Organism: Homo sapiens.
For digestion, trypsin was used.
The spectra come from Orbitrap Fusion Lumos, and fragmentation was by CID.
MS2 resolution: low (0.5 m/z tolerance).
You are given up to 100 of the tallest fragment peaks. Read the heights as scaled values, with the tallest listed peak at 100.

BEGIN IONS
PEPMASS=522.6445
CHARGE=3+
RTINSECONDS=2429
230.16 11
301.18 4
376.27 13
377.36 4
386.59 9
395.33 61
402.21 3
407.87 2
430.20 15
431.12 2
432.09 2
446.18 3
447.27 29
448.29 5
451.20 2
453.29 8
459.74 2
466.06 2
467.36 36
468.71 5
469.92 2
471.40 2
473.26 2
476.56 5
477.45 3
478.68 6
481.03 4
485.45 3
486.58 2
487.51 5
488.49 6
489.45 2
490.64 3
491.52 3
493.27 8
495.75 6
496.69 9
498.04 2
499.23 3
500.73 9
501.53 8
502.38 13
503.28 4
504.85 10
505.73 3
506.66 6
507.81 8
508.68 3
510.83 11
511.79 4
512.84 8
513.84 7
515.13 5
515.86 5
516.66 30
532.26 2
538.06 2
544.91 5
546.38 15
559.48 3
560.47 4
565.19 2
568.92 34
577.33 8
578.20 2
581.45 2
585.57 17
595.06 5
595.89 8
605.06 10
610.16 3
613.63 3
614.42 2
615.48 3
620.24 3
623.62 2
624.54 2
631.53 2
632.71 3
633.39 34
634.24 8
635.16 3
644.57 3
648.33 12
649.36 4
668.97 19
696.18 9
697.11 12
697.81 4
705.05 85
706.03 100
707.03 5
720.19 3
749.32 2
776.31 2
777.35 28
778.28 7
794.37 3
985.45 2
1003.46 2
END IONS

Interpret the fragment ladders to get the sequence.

The neutral mass is 1564.912 Da for the 3+ precursor at m/z 522.6445.

Take water plus a proton (19.018) as the start and read the y series from the C-terminus:
y1 376.27: +357.25 = K(+229.16)
y2 447.27: +71.00 = A
y3 546.38: +99.11 = V
y4 633.39: +87.01 = S
Beyond the last y ion, up to the whole peptide (MH+): 932.53 = residues not identified by this step

Starting from a proton (1.007), the b series reads from the N-terminus:
b1 301.18: +300.17 = A with the terminal +229.16
b2 430.20: +129.02 = E
b3 577.33: +147.13 = F
b4 648.33: +71.00 = A
b5 777.35: +129.02 = E

Joining the ladders at b 777.35 and y 633.39: 156.19 = R

The spectrum is assigned to (tmt)-AEFAERSVAK(tmt), calculated mass 1564.898 Da.

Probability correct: 0.99
Ions assigned: y1 376.27 | y2 447.27 | y3 546.38 | y4 633.39 | y5++ 395.33 | y6++ 459.74 | y8++ 568.92 | b1 301.18 | b2 430.20 | b3 577.33 | b4 648.33 | b5 777.35 | b6++ 467.36 | b7++ 510.83 | b9++ 595.89 | a2 402.21 | prec-H2O+++ 516.66 | y1 isotope 377.36 | b2 isotope 431.12 | y2 isotope 448.29 | b3 isotope 578.20 | y4 isotope 634.24 | b4 isotope 649.36 | b5 isotope 778.28